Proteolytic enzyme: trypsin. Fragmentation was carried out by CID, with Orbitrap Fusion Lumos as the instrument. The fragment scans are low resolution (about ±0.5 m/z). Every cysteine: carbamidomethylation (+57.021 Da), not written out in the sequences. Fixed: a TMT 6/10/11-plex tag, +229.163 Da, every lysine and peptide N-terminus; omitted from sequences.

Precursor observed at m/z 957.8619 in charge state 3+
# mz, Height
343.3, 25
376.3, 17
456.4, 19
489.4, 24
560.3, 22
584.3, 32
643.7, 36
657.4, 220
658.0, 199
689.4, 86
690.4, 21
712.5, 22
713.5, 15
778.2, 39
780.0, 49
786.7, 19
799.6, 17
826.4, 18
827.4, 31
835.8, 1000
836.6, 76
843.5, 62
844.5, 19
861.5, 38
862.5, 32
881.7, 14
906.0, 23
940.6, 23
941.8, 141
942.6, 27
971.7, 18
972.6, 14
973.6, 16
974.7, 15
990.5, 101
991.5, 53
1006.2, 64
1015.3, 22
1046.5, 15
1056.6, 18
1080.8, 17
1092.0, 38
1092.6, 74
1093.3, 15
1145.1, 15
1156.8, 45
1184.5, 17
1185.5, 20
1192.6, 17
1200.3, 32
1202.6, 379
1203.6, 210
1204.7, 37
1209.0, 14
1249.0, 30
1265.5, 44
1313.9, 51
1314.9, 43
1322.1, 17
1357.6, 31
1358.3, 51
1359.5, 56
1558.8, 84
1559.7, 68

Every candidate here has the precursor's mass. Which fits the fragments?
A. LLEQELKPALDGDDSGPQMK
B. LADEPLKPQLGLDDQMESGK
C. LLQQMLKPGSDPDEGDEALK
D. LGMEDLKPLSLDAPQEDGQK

Answer: C
b and y ions that find a matching peak: 13 for A, 7 for B, 27 for C and 5 for D.

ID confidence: almost certain
Peak annotations:
376.3,y1
489.4,y2
560.3,y3
689.4,y4
861.5,y6
990.5,y7
1202.6,y9
1558.8,y13
780.0,y13^2+
1015.3,y15^2+
343.3,b1
456.4,b2
584.3,b3
712.5,b4
1313.9,b7
657.4,b7^2+
778.2,b10^2+
835.8,b11^2+
941.8,b13^2+
1092.0,b16^2+
1156.8,b17^2+
690.4,y4 13C
991.5,y7 13C
1203.6,y9 13C
1314.9,b7 13C
1559.7,y13 13C